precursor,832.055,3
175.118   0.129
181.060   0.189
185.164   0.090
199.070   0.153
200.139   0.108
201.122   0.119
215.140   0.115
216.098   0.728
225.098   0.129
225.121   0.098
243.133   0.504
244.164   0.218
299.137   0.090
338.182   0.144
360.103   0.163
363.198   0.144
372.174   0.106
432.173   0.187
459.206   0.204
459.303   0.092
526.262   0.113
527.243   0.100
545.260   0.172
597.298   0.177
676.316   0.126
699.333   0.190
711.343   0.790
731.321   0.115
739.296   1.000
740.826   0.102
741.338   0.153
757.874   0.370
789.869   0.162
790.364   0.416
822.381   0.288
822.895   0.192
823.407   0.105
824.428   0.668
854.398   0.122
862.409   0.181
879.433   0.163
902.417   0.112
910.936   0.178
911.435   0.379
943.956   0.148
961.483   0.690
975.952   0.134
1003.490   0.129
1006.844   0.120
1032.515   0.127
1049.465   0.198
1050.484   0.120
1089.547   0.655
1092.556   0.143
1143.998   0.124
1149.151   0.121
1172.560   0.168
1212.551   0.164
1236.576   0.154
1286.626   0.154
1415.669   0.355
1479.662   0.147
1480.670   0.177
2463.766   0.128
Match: SQTDLELEVENM(+15.99)GAHLNAYTSR
Match confidence: 99%
Formula: C103H164N30O40S
Explained intensity: 58%
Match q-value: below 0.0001
Order not fixed by the main ion series: S1-Q2, T3-D4, E10-N11, T20-S21
Annotated peaks: 175.118: y1 +R, 363.198: y3 +TS, 526.262: y4 +Y, 597.298: y5 +A, 711.343: y6 +N, 824.428: y7 +L, 961.483: y8 +H, 1032.515: y9 +A, 1089.547: y10 +G, 1236.576: y11 +M(+15.99), 1479.662: y13 +EN, 789.869: y14++ +V, 854.398: y15++ +E, 910.936: y16++ +L, 216.098: b2 +SQ, 432.173: b4 +TD, 545.260: b5 +L, 1286.626: y12-CH4SO, 1415.669: y13-CH4SO, 757.874: y14-CH4SO++, 902.417: y16-NH3++, 199.070: b2-NH3, 299.137: b3-H2O, 527.243: b5-H2O, 975.952: b18-H2O++, 215.140: internal LE-CO, 243.133: internal LE, 372.174: internal ELE, 459.206: internal TDLE, 911.435: y16++ M+1, 1480.670: y13 M+1

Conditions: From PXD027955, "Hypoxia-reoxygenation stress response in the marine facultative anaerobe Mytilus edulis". Derived from Mytilus edulis. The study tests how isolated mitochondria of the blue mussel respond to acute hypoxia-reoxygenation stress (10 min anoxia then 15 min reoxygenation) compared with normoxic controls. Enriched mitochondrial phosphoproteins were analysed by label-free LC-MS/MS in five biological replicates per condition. Conditions of this sample: material: digestive gland mitochondria; extract: phosphoprotein enrichment; treatment: normoxic control. Digested with trypsin. Recorded on Q Exactive.